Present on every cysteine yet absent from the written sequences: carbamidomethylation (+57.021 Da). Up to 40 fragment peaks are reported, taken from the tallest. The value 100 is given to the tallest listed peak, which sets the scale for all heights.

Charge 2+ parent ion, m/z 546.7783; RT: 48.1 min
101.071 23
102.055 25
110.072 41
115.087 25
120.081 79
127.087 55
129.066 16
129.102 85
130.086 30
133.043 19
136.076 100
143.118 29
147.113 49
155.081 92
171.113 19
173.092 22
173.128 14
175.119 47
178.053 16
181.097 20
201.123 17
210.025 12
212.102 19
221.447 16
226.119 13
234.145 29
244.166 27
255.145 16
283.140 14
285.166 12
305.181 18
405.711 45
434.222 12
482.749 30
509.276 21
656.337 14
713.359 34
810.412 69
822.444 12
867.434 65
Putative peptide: AGPGPGFGFASK, probability 99%
Modifications: none
Molecular formula: C51H73N13O14
Calculated mass: 1091.5400 Da
Error: +1.9 ppm
Species: Homo sapiens
Precursor neutral mass: 1091.542 Da
Order not fixed by the main ion series: A1-G2, G8-F9
Peaks accounted for: 155.08 -> internal GP | 129.10 -> y1-H2O | 120.08 -> Imm-F | 810.41 -> y8 | 867.43 -> y9 | 127.09 -> internal GP-CO | 147.11 -> y1 | 405.71 -> y8++ | 713.36 -> y7 | 482.75 -> y10++ | 130.09 -> y1-NH3 | 234.15 -> y2 | 101.07 -> a2 | 509.28 -> y5 | 212.10 -> internal GPG | 305.18 -> y3 | 255.15 -> a4 | 129.07 -> b2 | 283.14 -> b4 | 656.34 -> y6 | 226.12 -> b3 | 434.22 -> y9++

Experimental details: The specimen is from Homo sapiens. Recorded for this sample: material: colon tissue; method: LC-MS/MS, Q Exactive HF. Which fragmentation method? HCD.